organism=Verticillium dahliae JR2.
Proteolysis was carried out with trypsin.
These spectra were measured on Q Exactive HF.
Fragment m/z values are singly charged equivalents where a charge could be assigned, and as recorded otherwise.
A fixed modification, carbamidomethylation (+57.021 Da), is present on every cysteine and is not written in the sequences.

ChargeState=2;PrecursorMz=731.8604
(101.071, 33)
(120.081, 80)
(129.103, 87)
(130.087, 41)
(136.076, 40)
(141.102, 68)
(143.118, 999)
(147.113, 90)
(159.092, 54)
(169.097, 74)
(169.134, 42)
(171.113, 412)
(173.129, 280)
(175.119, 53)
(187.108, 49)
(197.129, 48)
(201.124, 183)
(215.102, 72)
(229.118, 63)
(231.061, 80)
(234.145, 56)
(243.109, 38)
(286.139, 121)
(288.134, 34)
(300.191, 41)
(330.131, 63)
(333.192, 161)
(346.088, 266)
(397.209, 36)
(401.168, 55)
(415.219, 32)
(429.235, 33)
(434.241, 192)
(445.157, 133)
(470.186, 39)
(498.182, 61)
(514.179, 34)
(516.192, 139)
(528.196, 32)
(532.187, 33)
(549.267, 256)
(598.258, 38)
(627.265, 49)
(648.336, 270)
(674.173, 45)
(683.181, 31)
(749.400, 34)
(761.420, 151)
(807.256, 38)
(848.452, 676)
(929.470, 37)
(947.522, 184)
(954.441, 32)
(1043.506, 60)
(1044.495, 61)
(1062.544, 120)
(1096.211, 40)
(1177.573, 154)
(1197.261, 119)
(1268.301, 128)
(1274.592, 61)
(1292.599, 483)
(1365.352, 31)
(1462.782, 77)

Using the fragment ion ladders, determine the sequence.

Precursor m/z 731.8604 at 2+ works out to 1461.706 Da neutral mass.

y ions read from the C-terminal end; the starting point is water plus a proton (19.018):
y1 147.113: +128.095 = K
y2 333.192: +186.079 = W
y3 434.241: +101.049 = T
y4 549.267: +115.026 = D
y5 648.336: +99.069 = V
y6 761.420: +113.084 = L/I
y7 848.452: +87.032 = S
y8 947.522: +99.070 = V
y9 1062.544: +115.022 = D
y10 1177.573: +115.029 = D
y11 1292.599: +115.026 = D
MH+ - last y ion: 170.11 = a gap, perhaps A + V, or G + L/I

The b series goes from the N-terminus, and its starting value is a proton (1.007):
b2 171.113: +170.106 = a gap, perhaps A + V, or G + L/I
b3 286.139: +115.026 = D
b4 401.168: +115.029 = D
b5 516.192: +115.024 = D

From these steps alone: <170.106>DDDVSLVDTWK. Mass does not tell L from I, so L stands for either.

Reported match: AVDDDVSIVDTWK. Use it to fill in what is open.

- AV: calculated 170.106, observed 170.106
Its calculated mass is 1461.699 Da, and the precursor gives 1461.706.

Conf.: 0.90
Fragment assignments:
- y1-H2O, 129.103
- y1-NH3, 130.087
- a2, 143.118
- y1, 147.113
- immonium W, 159.092
- int(VS-H2O), 169.097
- b2, 171.113
- int(SI-CO), 173.129
- int(VS), 187.108
- int(SI), 201.124
- int(VD), 215.102
- int(DD), 231.061
- b3, 286.139
- int(TW), 288.134
- int(VSI), 300.191
- int(VDD), 330.131
- y2, 333.192
- int(DDD), 346.088
- b4, 401.168
- int(DVSI), 415.219
- int(IVDT), 429.235
- y3, 434.241
- int(VDDD), 445.157
- b5-H2O, 498.182
- b5, 516.192
- y4, 549.267
- y5, 648.336
- y6, 761.420
- y7, 848.452
- y8, 947.522
- y9, 1062.544
- y10, 1177.573
- y11-H2O, 1274.592
- y11, 1292.599